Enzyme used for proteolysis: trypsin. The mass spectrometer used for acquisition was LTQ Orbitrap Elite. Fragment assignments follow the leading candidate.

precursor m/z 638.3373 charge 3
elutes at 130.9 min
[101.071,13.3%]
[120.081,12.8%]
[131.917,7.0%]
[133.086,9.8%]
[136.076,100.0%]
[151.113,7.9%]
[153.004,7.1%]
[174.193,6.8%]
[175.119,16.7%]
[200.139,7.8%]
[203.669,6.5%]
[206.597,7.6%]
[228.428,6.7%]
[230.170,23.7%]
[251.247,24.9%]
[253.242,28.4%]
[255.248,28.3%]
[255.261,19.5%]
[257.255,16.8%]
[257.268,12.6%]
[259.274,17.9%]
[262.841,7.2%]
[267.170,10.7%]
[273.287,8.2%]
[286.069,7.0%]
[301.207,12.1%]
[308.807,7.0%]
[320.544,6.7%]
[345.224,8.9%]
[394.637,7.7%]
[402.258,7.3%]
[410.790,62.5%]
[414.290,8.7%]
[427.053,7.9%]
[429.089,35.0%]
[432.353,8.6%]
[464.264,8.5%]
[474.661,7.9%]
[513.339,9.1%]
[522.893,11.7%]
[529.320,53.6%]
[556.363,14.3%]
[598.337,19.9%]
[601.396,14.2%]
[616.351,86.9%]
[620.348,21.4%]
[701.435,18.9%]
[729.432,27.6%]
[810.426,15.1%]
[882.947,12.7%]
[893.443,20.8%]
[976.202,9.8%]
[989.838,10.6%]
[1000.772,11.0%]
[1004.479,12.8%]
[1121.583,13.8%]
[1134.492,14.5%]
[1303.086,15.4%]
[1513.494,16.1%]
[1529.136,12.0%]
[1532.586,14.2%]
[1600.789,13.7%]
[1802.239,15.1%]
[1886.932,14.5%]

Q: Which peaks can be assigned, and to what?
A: 175.119 [y1], 345.224 [y3], 620.348 [y5], 893.443 [y8], 301.207 [b1], 414.290 [b2], 529.320 [b3], 616.351 [b4], 729.432 [b5], 1004.479 [y9-NH3], 598.337 [b4-H2O], 701.435 [a5], 101.071 [immonium Q], 120.081 [immonium F], 136.076 [immonium Y], 230.170 [whole tag]

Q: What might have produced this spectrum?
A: [TMT6plex]-AIDSIYQGTDFQGIR
Reliability: 0.99

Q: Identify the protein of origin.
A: Disintegrin and metalloproteinase domain-containing protein 10 (A0A3Q2CHF4), residues 254 to 268.

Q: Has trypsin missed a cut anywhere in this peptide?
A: Missed cleavages: none.

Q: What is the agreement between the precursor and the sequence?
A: With a calculated m/z of 638.3371, the error comes to +0.4 ppm.

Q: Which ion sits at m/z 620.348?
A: m/z 620.348 is y5: the last 5 residues (FQGIR), charge 1+.